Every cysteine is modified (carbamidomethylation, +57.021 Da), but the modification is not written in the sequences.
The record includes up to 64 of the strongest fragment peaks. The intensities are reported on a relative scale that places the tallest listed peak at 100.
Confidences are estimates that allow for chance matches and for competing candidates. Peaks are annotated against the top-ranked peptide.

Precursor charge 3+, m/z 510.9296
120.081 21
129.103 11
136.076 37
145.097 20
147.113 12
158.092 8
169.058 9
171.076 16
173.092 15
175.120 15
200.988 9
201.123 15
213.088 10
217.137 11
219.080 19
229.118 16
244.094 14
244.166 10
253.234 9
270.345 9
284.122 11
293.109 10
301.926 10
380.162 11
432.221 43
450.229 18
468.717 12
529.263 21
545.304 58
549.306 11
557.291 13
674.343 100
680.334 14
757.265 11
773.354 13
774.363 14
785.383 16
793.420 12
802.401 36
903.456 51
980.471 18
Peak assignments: 175.120 -> y1+; 432.221 -> y3+; 545.304 -> y4+; 674.343 -> y5+; 802.401 -> y6+; 903.456 -> y7+; 173.092 -> b2+; 529.263 -> b5+; 158.092 -> y1-NH3+; 785.383 -> y6-NH3+; 145.097 -> a2+; 201.123 -> internal VT; 229.118 -> internal EV; 244.094 -> internal NE
Top candidate: TALNEVTQELQER
Estimated confidence: 99%
Mods: none | Formula: C63H107N19O25 | Calculated monoisotopic mass: 1529.7686 Da | Mass error: -1.0 ppm | Explained intensity: 54% | Bond coverage: 8 of 12 | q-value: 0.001 | Neutral mass: 1529.767 Da | Order not shown by the fragments: T1-A2, L3-E5, Q11-E12

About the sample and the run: The study covers Spodoptera frugiperda and Trichoplusia ni. Conditions of this sample: strain: High Five; material: cells; extract: tryptic peptides, high pH reversed-phase prefractionated; method: MaxQuant Andromeda peak list, HCD FTMS. Proteolytic enzyme: trypsin. The peak lists were processed by MaxQuant, which moves fragments of known charge to their 1+ m/z.